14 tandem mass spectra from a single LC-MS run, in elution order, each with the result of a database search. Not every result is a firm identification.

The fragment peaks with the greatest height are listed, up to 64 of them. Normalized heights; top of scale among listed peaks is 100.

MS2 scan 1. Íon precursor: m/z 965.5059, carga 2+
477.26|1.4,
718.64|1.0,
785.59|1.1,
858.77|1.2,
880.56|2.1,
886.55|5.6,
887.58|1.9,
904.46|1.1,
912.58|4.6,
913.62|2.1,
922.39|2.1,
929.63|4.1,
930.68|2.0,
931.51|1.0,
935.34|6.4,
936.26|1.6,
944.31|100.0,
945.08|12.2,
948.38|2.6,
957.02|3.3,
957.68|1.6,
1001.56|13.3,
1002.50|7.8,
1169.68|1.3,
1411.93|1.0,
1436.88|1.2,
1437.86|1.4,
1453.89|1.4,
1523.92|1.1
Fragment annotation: none made
Candidates, best first: unknown

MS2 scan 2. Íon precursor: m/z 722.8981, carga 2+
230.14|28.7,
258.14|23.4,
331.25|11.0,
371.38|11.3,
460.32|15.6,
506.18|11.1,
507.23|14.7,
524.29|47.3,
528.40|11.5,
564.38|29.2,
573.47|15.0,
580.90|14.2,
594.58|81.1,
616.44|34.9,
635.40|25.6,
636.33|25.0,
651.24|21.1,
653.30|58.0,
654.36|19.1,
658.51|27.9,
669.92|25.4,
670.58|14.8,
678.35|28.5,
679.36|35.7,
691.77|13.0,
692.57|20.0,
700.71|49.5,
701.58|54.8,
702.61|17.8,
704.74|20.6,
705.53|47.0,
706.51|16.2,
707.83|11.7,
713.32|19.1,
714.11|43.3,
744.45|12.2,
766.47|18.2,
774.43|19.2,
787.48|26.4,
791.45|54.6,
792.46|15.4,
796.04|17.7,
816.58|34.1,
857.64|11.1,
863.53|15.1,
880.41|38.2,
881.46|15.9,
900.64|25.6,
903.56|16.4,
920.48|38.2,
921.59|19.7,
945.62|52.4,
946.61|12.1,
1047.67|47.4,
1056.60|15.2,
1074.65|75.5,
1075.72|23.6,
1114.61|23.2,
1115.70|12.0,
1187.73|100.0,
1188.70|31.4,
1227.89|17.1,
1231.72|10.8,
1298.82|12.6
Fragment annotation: 331.25 (y3 +LAK); 460.32 (y4 +E); 573.47 (y5 +I); 701.58 (y6 +K); 816.58 (y7 +D); 945.62 (y8 +E); 1074.65 (y9 +E); 1187.73 (y10 +L); 594.58 (y10²⁺); 651.24 (y11²⁺ +L); 258.14 (b2 +(+57.02)-SL); 371.38 (b3 +L); 744.45 (b6 +EED); 1114.61 (b9 +KIE); 1298.82 (b11 +LA); 1056.60 (y9-H2O); 230.14 (a2); 714.11 (precursor-H2O²⁺); 702.61 (y6 isotope); 946.61 (y8 isotope); 1075.72 (y9 isotope); 1115.70 (b9 isotope); 1188.70 (y10 isotope)
Candidates, best first: {"(+57.02)-SLLEEDKIELAK": 0.30, "something else": 0.70}

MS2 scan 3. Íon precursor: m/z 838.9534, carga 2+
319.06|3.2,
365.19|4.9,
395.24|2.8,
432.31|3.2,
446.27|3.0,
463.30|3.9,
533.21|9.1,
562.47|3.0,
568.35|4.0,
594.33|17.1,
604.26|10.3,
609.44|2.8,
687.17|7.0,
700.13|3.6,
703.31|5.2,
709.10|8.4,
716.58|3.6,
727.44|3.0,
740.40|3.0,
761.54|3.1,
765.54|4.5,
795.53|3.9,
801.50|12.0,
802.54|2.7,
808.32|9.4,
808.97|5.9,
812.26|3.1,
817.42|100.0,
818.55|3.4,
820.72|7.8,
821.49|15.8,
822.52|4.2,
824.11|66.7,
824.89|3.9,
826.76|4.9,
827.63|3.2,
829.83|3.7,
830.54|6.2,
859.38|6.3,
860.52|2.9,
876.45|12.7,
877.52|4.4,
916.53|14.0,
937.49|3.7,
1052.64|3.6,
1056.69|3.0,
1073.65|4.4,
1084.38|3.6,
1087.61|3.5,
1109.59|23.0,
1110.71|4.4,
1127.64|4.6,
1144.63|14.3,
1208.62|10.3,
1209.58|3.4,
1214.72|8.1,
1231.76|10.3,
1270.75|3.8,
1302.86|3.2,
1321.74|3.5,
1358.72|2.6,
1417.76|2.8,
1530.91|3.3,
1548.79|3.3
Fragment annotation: 319.06 (y3 +DGK); 432.31 (y4 +I); 604.26 (y6 +AT); 703.31 (y7 +V); 817.42 (y8 +N); 916.53 (y9 +V); 1087.61 (y10 +K(+43.01)); 1231.76 (y12 +SG); 709.10 (y14²⁺ +NA); 765.54 (y15²⁺ +L); 446.27 (b4); 1073.65 (b10); 1358.72 (b13 +ATI); 1530.91 (b15 +DG); 1214.72 (y12-NH3); 533.21 (b5 or y5); 1144.63 (y11 or b11); 818.55 (y8 isotope)
Candidates, best first: {"FLNASGK(+43.01)VNVATIDGK": 0.90}

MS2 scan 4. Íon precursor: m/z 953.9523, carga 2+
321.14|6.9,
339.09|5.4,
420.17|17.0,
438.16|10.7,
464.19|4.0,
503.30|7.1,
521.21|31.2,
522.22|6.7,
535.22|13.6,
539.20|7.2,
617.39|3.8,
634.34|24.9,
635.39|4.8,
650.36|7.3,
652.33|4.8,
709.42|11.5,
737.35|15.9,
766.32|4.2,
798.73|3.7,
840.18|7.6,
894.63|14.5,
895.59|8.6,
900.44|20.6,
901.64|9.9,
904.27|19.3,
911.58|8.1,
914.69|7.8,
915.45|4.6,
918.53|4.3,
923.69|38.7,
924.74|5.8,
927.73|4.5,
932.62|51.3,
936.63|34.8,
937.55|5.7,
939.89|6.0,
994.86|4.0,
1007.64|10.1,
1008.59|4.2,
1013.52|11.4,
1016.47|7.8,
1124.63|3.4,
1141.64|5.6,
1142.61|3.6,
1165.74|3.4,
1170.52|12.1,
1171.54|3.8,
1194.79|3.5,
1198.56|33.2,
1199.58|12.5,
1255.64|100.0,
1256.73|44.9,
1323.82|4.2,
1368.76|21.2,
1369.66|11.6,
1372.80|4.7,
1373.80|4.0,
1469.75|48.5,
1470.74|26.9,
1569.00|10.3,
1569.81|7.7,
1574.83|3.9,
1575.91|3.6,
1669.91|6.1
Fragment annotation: 464.19 (y4); 535.22 (y5 +A); 650.36 (y6 +D); 737.35 (y7 +S); 900.44 (y8 +Y); 1013.52 (y9 +L); 1141.64 (y10 +Q); 1198.56 (y11 +G); 1255.64 (y12 +G); 1368.76 (y13 +I); 1469.75 (y14 +T); 1569.00 (y15 +V); 1669.91 (y16 +T); 904.27 (y17²⁺ +H); 339.09 (b3 +(+43.01)-GHT); 438.16 (b4 +V); 539.20 (b5 +T); 652.33 (b6 +I); 709.42 (b7 +G); 766.32 (b8 +G); 894.63 (b9 +Q); 1007.64 (b10 +L); 1170.52 (b11 +Y); 1372.80 (b13 +SD); 1574.83 (b15 +AM); 1124.63 (y10-NH3); 321.14 (b3-H2O); 420.17 (b4-H2O); 521.21 (b5-H2O); 634.34 (b6-H2O); 522.22 (b5-H2O isotope); 895.59 (b9 isotope); 1008.59 (b10 isotope); 1171.54 (b11 isotope); 1199.58 (y11 isotope); 1256.73 (y12 isotope); 1369.66 (y13 isotope); 1373.80 (b13 isotope); 1470.74 (y14 isotope); 1569.81 (y15 isotope); 1575.91 (b15 isotope)
Candidates, best first: {"(+43.01)-GHTVTIGGQLYSDAMGEK": 0.85, "something else": 0.15}

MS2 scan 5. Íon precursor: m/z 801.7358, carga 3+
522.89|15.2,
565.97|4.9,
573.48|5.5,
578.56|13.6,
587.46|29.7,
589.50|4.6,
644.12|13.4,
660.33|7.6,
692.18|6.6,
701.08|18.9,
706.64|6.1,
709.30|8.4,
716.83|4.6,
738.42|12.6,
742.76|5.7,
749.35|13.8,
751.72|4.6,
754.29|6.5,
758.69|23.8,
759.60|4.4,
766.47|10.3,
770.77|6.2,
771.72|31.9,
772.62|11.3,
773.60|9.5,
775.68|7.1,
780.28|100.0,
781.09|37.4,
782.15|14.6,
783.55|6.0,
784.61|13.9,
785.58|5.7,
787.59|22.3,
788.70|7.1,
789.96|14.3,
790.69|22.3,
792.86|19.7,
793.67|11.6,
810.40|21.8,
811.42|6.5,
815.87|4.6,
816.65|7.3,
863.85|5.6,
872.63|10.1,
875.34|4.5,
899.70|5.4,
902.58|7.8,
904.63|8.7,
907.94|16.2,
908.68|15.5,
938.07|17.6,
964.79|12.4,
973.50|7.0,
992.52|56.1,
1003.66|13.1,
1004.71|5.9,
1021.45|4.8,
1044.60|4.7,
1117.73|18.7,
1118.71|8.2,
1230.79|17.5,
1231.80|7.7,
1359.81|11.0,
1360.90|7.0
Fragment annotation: 589.50 (y5); 660.33 (y6 +A); 773.60 (y7 +I); 902.58 (y8 +E); 1003.66 (y9 +T); 1117.73 (y10 +N); 1230.79 (y11 +L); 1359.81 (y12 +E); 749.35 (y13²⁺ +H); 709.30 (b5); 810.40 (b6 +T); 1044.60 (b8 +PH); 522.89 (b8²⁺); 587.46 (b9²⁺ +E); 644.12 (b10²⁺ +L); 701.08 (b11²⁺ +N); 815.87 (b13²⁺ +TE); 872.63 (b14²⁺ +I); 907.94 (b15²⁺ +A); 964.79 (b16²⁺ +L); 904.63 (y16-H2O²⁺); 811.42 (b6 isotope); 1004.71 (y9 isotope); 1118.71 (y10 isotope); 1231.80 (y11 isotope); 1360.90 (y12 isotope)
Candidates, best first: {"(+43.01)-RYSQMTPHELNTEIALLSEK": 0.80, "something else": 0.20}

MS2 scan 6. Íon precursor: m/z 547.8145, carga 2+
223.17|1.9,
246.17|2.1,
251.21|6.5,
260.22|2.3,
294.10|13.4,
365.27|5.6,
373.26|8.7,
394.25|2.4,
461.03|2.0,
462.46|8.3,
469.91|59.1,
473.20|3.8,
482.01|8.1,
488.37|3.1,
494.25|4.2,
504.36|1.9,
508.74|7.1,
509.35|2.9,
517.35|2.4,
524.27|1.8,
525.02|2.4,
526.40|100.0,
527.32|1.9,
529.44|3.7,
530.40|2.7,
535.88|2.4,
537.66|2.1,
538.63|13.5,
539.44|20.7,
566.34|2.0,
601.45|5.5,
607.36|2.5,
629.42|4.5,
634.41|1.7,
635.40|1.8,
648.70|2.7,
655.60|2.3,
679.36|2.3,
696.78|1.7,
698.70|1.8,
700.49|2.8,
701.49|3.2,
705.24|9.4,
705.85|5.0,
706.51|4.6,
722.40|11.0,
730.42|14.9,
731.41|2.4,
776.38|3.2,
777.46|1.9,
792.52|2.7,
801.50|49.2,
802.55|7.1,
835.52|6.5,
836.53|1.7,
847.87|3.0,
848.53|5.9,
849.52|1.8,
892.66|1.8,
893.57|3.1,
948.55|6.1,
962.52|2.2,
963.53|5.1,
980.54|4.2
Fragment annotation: 260.22 (y2 +LK); 373.26 (y3 +I); 488.37 (y4 +D); 601.45 (y5 +L); 730.42 (y6 +E); 801.50 (y7 +A); 469.91 (y8²⁺ +H); 294.10 (b2 +(+43.01)-LH); 365.27 (b3 +A); 494.25 (b4 +E); 607.36 (b5 +L); 722.40 (b6 +D); 835.52 (b7 +I); 948.55 (b8 +L); 538.63 (precursor-H2O²⁺); 731.41 (y6 isotope); 802.55 (y7 isotope); 836.53 (b7 isotope)
Candidates, best first: {"(+43.01)-LHAELDILK": 0.85, "something else": 0.15}

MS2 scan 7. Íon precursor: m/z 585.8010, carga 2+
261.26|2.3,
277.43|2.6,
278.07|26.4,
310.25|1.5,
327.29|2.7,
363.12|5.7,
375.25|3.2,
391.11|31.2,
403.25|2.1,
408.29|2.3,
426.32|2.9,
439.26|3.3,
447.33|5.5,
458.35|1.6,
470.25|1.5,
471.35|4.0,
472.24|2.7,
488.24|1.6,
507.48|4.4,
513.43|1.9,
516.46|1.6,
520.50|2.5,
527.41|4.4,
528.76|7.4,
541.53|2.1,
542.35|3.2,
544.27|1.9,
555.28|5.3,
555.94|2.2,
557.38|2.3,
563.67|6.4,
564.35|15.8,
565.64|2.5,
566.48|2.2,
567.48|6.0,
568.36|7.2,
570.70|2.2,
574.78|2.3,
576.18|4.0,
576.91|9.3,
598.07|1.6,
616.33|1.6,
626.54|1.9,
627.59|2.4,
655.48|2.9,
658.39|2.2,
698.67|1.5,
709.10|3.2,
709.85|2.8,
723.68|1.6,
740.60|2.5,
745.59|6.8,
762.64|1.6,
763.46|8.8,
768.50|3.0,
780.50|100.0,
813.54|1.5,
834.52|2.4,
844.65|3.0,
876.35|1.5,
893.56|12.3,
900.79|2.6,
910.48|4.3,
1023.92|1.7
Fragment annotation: 261.26 (y2 +NK); 408.29 (y3 +F); 555.28 (y4 +F); 780.50 (y6 +PQ); 893.56 (y7 +L); 278.07 (b2 +(+43.01)-AY); 391.11 (b3 +L); 763.46 (b6 +PQF); 910.48 (b7 +F); 363.12 (a3); 576.91 (precursor-H2O²⁺)
Candidates, best first: {"(+43.01)-AYLPQFFNK": 0.85, "something else": 0.15}

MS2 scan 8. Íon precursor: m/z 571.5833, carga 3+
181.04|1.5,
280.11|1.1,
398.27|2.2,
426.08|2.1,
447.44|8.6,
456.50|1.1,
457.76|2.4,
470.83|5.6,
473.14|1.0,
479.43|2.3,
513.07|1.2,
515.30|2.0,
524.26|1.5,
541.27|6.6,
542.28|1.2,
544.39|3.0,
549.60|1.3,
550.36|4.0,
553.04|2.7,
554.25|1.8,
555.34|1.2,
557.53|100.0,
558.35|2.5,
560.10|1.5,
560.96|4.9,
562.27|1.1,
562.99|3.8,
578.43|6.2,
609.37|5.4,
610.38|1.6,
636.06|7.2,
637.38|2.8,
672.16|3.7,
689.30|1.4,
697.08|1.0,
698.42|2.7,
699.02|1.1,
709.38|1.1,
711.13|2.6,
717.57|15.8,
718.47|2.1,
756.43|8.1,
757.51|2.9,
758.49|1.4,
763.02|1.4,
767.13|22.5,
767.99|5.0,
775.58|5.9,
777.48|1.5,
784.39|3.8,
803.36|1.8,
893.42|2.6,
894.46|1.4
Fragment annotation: 609.37 (y4); 756.43 (y5 +F); 893.42 (y6 +H); 447.44 (y6²⁺); 578.43 (y8²⁺ +MM); 636.06 (y9²⁺ +D); 717.57 (y10²⁺ +Y); 767.13 (y11²⁺ +V); 479.43 (b7²⁺); 553.04 (b8²⁺ +F); 610.38 (y4 isotope); 757.51 (y5 isotope); 894.46 (y6 isotope)
Candidates, best first: {"(+43.01)-HVYDMMHFWFEK": 0.85, "something else": 0.15}

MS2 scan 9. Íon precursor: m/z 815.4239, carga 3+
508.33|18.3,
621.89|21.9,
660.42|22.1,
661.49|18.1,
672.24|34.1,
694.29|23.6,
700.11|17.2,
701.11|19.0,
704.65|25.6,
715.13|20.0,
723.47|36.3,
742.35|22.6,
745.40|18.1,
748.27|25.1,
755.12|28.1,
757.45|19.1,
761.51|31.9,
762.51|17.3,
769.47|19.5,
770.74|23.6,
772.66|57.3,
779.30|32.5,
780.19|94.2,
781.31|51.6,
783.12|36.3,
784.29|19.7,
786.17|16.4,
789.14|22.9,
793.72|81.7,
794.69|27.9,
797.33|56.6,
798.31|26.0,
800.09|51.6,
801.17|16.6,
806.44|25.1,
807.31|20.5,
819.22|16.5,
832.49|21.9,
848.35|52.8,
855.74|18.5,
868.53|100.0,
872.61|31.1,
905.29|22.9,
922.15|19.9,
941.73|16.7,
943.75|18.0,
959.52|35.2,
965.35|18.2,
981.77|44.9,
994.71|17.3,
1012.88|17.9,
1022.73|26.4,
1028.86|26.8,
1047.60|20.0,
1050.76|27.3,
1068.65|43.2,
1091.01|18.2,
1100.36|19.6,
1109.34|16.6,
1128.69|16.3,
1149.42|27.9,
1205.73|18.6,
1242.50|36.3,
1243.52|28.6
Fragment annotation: 508.33 (y4); 694.29 (y6 +SV); 868.53 (y8 +SS); 981.77 (y9 +L); 1068.65 (y10 +S); 748.27 (b7); 1047.60 (b10 +AVE); 1205.73 (b12 +SA); 789.14 (b15²⁺ +K(+43.01)SL); 832.49 (b16²⁺ +S); 1100.36 (b21²⁺)
Candidates, best first: {"VAFTAEEAVESAK(+43.01)SLSSSVYVVK": 0.90}

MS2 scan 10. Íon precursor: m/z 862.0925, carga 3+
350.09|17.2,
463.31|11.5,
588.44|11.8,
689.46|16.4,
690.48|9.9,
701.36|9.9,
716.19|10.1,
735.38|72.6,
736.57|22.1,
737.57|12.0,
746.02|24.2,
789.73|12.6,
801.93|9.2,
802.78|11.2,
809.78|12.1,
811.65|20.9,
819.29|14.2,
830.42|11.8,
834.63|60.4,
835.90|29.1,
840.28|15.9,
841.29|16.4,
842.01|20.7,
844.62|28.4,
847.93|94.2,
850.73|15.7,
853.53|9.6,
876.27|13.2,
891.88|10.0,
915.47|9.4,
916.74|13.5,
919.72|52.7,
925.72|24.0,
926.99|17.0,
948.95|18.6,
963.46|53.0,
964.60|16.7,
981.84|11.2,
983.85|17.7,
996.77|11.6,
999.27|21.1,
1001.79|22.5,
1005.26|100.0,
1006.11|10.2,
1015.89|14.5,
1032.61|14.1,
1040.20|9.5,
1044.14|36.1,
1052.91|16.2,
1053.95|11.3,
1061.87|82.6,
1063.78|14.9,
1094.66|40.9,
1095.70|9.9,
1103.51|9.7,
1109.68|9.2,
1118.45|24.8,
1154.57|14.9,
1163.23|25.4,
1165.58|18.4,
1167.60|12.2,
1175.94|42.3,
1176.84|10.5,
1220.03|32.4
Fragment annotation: 588.44 (y5); 735.38 (y6 +F); 834.63 (y7 +V); 963.46 (y8 +E); 1094.66 (y9 +M); 1165.58 (y10 +A); 919.72 (y16²⁺); 1005.26 (y17²⁺ +K(+43.01)); 1061.87 (y18²⁺ +I); 1175.94 (y20²⁺ +DI); 350.09 (b3 +SFD); 463.31 (b4 +I); 1032.61 (b8); 811.65 (b14²⁺); 925.72 (b16²⁺ +EV); 999.27 (b17²⁺ +F); 1063.78 (b18²⁺ +E); 1163.23 (b20²⁺ +QA); 1220.03 (b21²⁺ +L); 746.02 (b13²⁺ or y19³⁺); 736.57 (y6 isotope); 964.60 (y8 isotope); 1095.70 (y9 isotope)
Candidates, best first: {"SFDIIK(+43.01)ERTGNDAMEVFEQALK": 0.85, "something else": 0.15}

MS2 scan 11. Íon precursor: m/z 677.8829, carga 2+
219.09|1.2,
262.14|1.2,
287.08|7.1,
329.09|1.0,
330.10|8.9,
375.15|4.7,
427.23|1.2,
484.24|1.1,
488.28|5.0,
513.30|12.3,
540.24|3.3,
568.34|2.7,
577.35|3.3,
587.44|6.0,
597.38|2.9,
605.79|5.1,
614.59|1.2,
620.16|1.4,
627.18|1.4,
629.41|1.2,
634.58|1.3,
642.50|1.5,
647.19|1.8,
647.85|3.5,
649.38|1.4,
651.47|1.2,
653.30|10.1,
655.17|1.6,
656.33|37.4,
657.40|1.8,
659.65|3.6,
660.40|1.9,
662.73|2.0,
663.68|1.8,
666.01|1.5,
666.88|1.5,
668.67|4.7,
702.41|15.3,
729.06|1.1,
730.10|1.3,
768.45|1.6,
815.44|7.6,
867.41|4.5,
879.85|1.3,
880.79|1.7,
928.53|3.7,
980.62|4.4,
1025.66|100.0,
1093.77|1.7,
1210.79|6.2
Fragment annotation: 262.14 (y2 +DK); 375.15 (y3 +L); 488.28 (y4 +I); 587.44 (y5 +V); 702.41 (y6 +D); 815.44 (y7 +I); 928.53 (y8 +L); 1025.66 (y9 +P); 513.30 (y9²⁺); 577.35 (y10²⁺ +Q); 1210.79 (y11 +G); 605.79 (y11²⁺); 330.10 (b3 +(+43.01)-TGQ); 540.24 (b5 +PL); 653.30 (b6 +I); 867.41 (b8 +DV); 980.62 (b9 +I); 568.34 (y10-H2O²⁺)
Candidates, best first: {"(+43.01)-TGQPLIDVILDK": 0.85, "something else": 0.15}

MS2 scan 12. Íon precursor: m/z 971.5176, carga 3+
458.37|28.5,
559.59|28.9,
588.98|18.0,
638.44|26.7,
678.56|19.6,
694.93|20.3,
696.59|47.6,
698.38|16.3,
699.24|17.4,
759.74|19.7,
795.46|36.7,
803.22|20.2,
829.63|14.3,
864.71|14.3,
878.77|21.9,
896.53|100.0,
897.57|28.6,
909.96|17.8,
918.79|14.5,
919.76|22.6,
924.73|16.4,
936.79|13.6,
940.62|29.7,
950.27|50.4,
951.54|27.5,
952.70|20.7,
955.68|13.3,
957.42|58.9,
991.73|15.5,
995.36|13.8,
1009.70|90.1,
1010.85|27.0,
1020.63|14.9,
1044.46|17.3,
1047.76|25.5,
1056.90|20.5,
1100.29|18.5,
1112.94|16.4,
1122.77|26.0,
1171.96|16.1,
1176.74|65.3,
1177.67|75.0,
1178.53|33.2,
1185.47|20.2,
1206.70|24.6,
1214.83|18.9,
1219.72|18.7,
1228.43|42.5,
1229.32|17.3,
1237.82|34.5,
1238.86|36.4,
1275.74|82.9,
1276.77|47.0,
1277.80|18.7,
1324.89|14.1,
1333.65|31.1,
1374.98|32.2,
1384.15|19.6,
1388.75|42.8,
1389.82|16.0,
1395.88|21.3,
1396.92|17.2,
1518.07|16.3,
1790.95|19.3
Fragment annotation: 458.37 (y4); 696.59 (y6 +HT); 795.46 (y7 +V); 896.53 (y8 +T); 1009.70 (y9 +I); 1122.77 (y10 +I); 1237.82 (y11 +D); 1395.88 (y13 +SA); 698.38 (y13²⁺); 919.76 (y25³⁺); 1176.74 (b10); 588.98 (b10²⁺); 1275.74 (b11 +V); 638.44 (b11²⁺); 1388.75 (b12 +L); 694.93 (b12²⁺); 759.74 (b13²⁺ +E); 803.22 (b14²⁺ +S); 1790.95 (b16 +AD); 1177.67 (b21²⁺); 1228.43 (b22²⁺ +T); 1333.65 (b24²⁺ +PL); 1384.15 (b25²⁺ +T); 678.56 (y6-H2O); 991.73 (y9-H2O); 924.73 (y17-H2O²⁺); 1100.29 (b20-H2O²⁺); 1374.98 (b25-H2O²⁺); 829.63 (b15-H2O²⁺ or y22³⁺); 897.57 (y8 isotope); 1010.85 (y9 isotope); 1389.82 (b12 isotope); 1396.92 (y13 isotope)
Candidates, best first: {"(+43.01)-IGVNSRTFEEVLESADIITVHTPLTK": 0.60, "something else": 0.40}

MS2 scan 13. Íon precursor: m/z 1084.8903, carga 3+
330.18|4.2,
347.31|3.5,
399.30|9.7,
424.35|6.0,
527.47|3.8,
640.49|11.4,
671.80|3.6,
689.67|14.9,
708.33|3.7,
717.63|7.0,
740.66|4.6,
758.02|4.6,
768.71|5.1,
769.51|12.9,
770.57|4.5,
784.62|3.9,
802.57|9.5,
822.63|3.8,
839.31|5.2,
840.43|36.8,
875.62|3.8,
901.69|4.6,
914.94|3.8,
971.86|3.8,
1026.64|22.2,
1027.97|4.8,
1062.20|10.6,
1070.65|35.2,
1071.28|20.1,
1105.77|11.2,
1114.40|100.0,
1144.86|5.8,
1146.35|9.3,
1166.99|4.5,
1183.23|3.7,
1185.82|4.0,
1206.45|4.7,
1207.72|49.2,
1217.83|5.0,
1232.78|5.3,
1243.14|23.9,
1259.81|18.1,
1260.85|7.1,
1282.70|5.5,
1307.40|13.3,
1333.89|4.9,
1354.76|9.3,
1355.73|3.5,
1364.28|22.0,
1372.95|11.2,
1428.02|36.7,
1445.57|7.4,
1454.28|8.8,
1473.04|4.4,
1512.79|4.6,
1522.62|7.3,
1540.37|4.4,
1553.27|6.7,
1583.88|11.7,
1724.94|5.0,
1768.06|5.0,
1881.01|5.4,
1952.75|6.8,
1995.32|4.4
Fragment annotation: 347.31 (y3 +AEK); 689.67 (y6 +TQI); 802.57 (y7 +L); 901.69 (y8 +V); 1144.86 (y10 +NE); 1259.81 (y11 +D); 1372.95 (y12 +L); 1070.65 (y19²⁺); 1114.40 (y20²⁺ +S); 1243.14 (y22²⁺ +AW); 1307.40 (y23²⁺ +E); 1428.02 (y25²⁺ +QL); 1512.79 (y27²⁺ +GI); 399.30 (b4); 527.47 (b5 +Q); 640.49 (b6 +L); 769.51 (b7 +E); 840.43 (b8 +A); 1026.64 (b9 +W); 1768.06 (b16); 1881.01 (b17 +L); 1282.70 (b23²⁺); 784.62 (y7-H2O); 822.63 (b8-H2O); 875.62 (b16-H2O²⁺); 1354.76 (y12-H2O or y24-H2O²⁺); 770.57 (b7 isotope); 1260.85 (y11 isotope)
Candidates, best first: {"(+43.01)-GQGIQLEAWSPLMQGQLLDNEVLTQIAEK": 0.90}

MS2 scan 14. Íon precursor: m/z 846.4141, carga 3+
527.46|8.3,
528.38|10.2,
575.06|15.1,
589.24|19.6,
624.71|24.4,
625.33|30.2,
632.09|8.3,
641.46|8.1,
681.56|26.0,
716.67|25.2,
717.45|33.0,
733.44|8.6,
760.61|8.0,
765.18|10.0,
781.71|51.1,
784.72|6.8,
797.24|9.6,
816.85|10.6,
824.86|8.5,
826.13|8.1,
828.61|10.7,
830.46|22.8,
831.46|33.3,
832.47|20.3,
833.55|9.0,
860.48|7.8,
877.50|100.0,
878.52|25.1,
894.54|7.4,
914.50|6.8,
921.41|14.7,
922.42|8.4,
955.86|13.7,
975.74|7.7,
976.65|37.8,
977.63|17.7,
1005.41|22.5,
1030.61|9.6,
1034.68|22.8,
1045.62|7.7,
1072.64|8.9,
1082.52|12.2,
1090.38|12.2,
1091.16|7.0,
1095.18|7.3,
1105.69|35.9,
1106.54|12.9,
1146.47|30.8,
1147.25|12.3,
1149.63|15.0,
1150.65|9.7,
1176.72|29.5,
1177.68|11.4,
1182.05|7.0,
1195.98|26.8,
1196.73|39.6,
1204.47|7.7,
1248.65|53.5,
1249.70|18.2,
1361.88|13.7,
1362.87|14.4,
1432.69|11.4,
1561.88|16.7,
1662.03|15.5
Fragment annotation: 717.45 (y6); 877.50 (y7 +C(+57.02)); 976.65 (y8 +V); 1105.69 (y9 +E); 1176.72 (y10 +A); 1182.05 (y20²⁺); 921.41 (b7); 1034.68 (b8 +L); 1149.63 (b9 +D); 1248.65 (b10 +V); 1361.88 (b11 +L); 681.56 (b11²⁺); 1432.69 (b12 +A); 1561.88 (b13 +E); 781.71 (b13²⁺); 1090.38 (b18²⁺); 1146.47 (b19²⁺ +I); 1195.98 (b20²⁺ +V); 860.48 (y7-NH3); 589.24 (y5 or y10²⁺); 878.52 (y7 isotope); 922.42 (b7 isotope); 977.63 (y8 isotope); 1106.54 (y9 isotope); 1150.65 (b9 isotope); 1177.68 (y10 isotope); 1249.70 (b10 isotope); 1362.87 (b11 isotope)
Candidates, best first: {"(+43.01)-MDFKQEVLDVLAEVC(+57.02)QDDIVK": 0.70, "MDFK(+43.01)QEVLDVLAEVC(+57.02)QDDIVK": 0.15, "something else": 0.15}

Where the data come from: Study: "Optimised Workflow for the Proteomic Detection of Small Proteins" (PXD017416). Biological source: Bacillus subtilis subsp. subtilis str. 168. Recorded for this sample: strain: 168 trp+; material: cells; extract: Lys-C digest; method: LTQ Orbitrap Elite, CID. Fragmented using CID. Low-resolution MS/MS; allow 0.5 m/z on fragment masses.